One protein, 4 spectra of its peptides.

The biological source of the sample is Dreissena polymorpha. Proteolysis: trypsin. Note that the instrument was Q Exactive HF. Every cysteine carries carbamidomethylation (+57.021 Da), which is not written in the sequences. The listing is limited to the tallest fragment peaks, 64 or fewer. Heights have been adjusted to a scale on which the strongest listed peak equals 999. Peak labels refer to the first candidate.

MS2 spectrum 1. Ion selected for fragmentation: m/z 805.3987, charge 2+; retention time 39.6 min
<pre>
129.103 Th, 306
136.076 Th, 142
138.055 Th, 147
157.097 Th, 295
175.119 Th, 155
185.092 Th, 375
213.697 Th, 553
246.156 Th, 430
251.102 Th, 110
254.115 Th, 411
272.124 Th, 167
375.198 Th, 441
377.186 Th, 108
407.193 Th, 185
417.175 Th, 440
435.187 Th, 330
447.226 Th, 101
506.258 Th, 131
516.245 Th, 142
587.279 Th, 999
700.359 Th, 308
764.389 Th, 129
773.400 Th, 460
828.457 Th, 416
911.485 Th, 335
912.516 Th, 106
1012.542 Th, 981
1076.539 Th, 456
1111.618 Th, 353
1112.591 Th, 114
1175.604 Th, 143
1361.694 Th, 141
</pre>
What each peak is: 136.076 (immonium Y) | 157.097 (a2) | 175.119 (y1) | 185.092 (b2) | 246.156 (y2) | 251.102 (int. SY) | 254.115 (b3-H2O) | 272.124 (b3) | 375.198 (y3) | 377.186 (int. TM(ox)K) | 407.193 (a4) | 417.175 (b4-H2O) | 435.187 (b4) | 447.226 (int. PSYV) | 516.245 (b5-H2O) | 587.279 (y5) | 700.359 (y6) | 773.400 (precursor-CH4SO 2+) | 828.457 (y7) | 1012.542 (y9-CH4SO) | 1076.539 (y9) | 1175.604 (y10)
Possible sequences:
#1 SPSYVTM(ox)KLPDEAR (prob. 99%)

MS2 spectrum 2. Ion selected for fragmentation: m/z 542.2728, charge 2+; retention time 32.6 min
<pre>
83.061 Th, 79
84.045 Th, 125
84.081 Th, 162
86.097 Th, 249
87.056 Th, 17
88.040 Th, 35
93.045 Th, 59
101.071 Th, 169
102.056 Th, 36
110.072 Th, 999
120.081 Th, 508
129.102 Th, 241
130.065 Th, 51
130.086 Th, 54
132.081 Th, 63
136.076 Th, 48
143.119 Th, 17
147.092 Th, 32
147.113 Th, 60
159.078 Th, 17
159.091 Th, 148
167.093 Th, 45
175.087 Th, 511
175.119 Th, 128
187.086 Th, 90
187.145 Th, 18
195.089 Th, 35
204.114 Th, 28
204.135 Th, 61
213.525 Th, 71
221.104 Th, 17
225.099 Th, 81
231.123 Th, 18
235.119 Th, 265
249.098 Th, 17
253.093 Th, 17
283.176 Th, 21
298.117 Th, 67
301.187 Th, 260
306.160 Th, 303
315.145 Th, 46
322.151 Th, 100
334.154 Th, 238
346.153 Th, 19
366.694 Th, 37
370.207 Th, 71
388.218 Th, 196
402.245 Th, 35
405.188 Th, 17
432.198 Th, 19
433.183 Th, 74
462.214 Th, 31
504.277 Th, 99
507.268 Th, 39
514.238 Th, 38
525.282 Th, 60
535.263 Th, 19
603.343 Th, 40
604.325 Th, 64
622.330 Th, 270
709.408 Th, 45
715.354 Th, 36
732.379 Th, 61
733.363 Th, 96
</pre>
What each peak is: 84.045 (immonium Q-NH3) | 84.081 (immonium K-NH3) | 101.071 (immonium Q) | 110.072 (immonium H) | 120.081 (immonium F) | 129.102 (y1-H2O) | 130.086 (y1-NH3) | 147.113 (y1) | 159.091 (immonium W) | 204.135 (y2) | 225.099 (int. HS) | 235.119 (int. PH) | 283.176 (y3-H2O) | 301.187 (y3) | 306.160 (a2) | 315.145 (int. WQ) | 322.151 (int. PHS) | 334.154 (b2) | 366.694 (y7-H2O 2+) | 370.207 (y4-H2O) | 388.218 (y4) | 432.198 (b7-NH3 2+) | 462.214 (b3) | 507.268 (y5-H2O) | 525.282 (y5) | 604.325 (y6-H2O) | 622.330 (y6) | 732.379 (y7-H2O) | 733.363 (y7-NH3)
Possible sequences:
#1 FWQPHSPGK (prob. 99%)

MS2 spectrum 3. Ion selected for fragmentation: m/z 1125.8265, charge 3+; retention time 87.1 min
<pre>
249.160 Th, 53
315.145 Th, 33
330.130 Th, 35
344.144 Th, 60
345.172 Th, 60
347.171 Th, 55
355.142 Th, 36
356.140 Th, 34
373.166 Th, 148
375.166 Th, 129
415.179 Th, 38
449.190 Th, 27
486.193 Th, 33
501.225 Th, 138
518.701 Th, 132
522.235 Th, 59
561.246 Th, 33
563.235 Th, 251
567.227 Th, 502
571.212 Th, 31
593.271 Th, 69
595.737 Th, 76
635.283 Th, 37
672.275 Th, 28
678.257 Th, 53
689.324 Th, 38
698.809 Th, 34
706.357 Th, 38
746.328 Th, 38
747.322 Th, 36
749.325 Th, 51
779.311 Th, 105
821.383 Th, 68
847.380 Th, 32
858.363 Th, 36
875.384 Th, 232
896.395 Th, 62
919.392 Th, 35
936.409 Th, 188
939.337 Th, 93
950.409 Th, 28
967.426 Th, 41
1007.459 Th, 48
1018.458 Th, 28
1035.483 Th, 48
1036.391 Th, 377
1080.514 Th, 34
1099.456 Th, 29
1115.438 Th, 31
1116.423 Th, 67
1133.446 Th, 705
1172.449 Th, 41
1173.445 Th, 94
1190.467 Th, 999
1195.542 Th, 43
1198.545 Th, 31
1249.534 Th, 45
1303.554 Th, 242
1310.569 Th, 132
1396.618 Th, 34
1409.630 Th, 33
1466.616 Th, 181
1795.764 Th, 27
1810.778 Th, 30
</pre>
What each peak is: 315.145 (int. WQ) | 330.130 (int. DDV) | 344.144 (int. LDD) | 345.172 (a2) | 355.142 (int. PPC) | 373.166 (b2) | 375.166 (int. PYN) | 449.190 (y3) | 501.225 (b3) | 518.701 (y8 2+) | 522.235 (int. PYNF) | 563.235 (y4) | 567.227 (y9 2+) | 593.271 (int. PYNFA) | 595.737 (y10 2+) | 635.283 (int. PGGYPY) | 678.257 (y5) | 706.357 (int. PYNFAL) | 779.311 (y6) | 858.363 (b7-NH3) | 875.384 (b7) | 939.337 (y7) | 1036.391 (y8) | 1115.438 (y9-H2O) | 1116.423 (y9-NH3) | 1133.446 (y9) | 1172.449 (y10-H2O) | 1173.445 (y10-NH3) | 1190.467 (y10) | 1249.534 (b10) | 1303.554 (y11) | 1396.618 (b11) | 1466.616 (y12) | 1810.778 (b15)
Possible sequences:
#1 WWQPGGYPYNFALDDVYIGPPCTDNCNR (prob. 99%)

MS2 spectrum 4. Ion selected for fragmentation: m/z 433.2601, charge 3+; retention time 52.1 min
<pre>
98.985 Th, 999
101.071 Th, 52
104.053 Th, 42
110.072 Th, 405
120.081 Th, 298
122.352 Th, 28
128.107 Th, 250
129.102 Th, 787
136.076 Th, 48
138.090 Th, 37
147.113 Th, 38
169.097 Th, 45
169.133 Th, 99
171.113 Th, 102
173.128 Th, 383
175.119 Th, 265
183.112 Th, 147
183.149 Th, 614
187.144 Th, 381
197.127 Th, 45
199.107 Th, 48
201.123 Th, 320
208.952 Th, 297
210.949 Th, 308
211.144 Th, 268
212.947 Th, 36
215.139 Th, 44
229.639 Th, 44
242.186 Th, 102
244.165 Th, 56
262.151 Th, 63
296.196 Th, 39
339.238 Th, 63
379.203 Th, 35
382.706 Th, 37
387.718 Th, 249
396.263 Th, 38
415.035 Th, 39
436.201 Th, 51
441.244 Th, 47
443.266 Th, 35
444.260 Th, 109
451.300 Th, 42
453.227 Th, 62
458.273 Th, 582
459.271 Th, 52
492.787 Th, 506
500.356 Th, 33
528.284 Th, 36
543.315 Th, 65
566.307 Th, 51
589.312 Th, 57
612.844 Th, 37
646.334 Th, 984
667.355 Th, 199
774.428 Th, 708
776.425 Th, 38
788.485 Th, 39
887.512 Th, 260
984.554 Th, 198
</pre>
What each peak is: 104.053 (immonium M) | 169.133 (int. PV-CO) | 173.128 (a2) | 175.119 (y1) | 183.112 (b2-H2O) | 183.149 (int. IP-CO) | 187.144 (int. TI-CO) | 197.127 (int. PV) | 201.123 (b2) | 211.144 (int. IP) | 215.139 (int. TI) | 229.639 (y4 2+) | 242.186 (int. LK) | 262.151 (y2) | 296.196 (b3-H2O) | 339.238 (int. PLK) | 379.203 (y7-NH3 2+) | 387.718 (y7 2+) | 396.263 (int. PLKG) | 441.244 (y4-NH3) | 444.260 (y8 2+) | 458.273 (y4) | 492.787 (y9 2+) | 589.312 (y5) | 646.334 (y6) | 774.428 (y7) | 887.512 (y8)
Possible sequences:
#1 VTIPLKGMPVSR (prob. 99%)

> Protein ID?
Reelin (DPMN_131701, A0A9D4FR46).